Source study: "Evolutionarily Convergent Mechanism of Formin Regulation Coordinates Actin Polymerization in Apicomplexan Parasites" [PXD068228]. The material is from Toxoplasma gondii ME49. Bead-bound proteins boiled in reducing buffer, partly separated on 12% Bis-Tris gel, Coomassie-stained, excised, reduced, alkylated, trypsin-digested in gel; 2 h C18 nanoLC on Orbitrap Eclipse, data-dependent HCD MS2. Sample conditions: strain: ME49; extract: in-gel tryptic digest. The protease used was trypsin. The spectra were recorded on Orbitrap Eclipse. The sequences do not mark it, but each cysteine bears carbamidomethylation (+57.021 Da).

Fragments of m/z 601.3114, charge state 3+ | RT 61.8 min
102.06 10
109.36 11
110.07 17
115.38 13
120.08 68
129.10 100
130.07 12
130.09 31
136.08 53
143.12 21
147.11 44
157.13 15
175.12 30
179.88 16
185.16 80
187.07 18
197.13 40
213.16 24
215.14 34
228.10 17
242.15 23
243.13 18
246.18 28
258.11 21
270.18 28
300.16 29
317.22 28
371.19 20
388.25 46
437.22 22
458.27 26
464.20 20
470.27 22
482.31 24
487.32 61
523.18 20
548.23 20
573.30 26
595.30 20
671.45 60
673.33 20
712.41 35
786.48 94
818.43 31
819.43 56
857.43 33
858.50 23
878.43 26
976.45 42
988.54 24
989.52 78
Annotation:
- 102.06: a1
- 129.10: y1-18
- 130.09: y1-17
- 147.11: y1
- 215.14: a2
- 242.15: VAA internal
- 243.13: b2
- 246.18: y2
- 258.11: ADA internal
- 300.16: DAL internal
- 317.22: y3
- 388.25: y4
- 464.20: b9-18^2
- 487.32: y5
- 595.30: precursor-18^3
- 671.45: y7
- 786.48: y8
Candidate: EIKDEGDGTADALVAAVK - good, 90%
Mods: none
Precursor mass error: +1.0 ppm
Matched intensity: 40%
Backbone bonds with an ion: 8 of 17
From protein: RRM domain-containing protein (TGME49_206670, S8F8N1)
Position in protein: 897-914
Protein's organism: Toxoplasma gondii
Order taken from the database: E1-I2, K3-A10, A12-L13